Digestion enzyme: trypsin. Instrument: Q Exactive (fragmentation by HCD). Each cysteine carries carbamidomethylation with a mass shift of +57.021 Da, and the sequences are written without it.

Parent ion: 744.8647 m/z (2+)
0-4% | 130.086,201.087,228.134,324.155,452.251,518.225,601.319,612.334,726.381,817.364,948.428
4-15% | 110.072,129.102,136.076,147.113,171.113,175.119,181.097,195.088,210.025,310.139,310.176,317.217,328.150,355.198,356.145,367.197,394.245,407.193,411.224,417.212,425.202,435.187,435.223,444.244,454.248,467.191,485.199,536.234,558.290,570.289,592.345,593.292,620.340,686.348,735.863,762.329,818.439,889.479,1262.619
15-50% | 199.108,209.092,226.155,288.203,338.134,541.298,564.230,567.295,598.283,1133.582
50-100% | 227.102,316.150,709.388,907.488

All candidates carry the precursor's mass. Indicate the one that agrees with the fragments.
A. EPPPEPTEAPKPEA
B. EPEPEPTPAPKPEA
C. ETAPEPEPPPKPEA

It is B, EPEPEPTPAPKPEA. Looking at matched b and y ions, we get 8 for A, 14 for B and 4 for C.

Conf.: 99%
Assignments: 227.102 is b2, 907.488 is y9, 709.388 is y7, 316.150 is y3, 199.108 is a2, 541.298 is y5, 226.155 is int PK, 209.092 is b2-H2O, 338.134 is b3-H2O, 1133.582 is y11, 564.230 is b5-H2O, 567.295 is y11++, 454.248 is y9++, 394.245 is int PAPK, 425.202 is int PEPT, 356.145 is b3, 558.290 is y11-H2O++, 592.345 is int PTPAPK, 889.479 is y9-H2O, 735.863 is parent-H2O++, 762.329 is b7-H2O, 367.197 is int PTPA, 355.198 is y7++, 435.187 is b4-H2O, 620.340 is int PAPKPE, 444.244 is y4, 1262.619 is y12, 593.292 is int PEPTPA, 328.150 is a3, 948.428 is b9, 324.155 is int PEP, 612.334 is y6, 201.087 is y2-H2O, 452.251 is int PKPE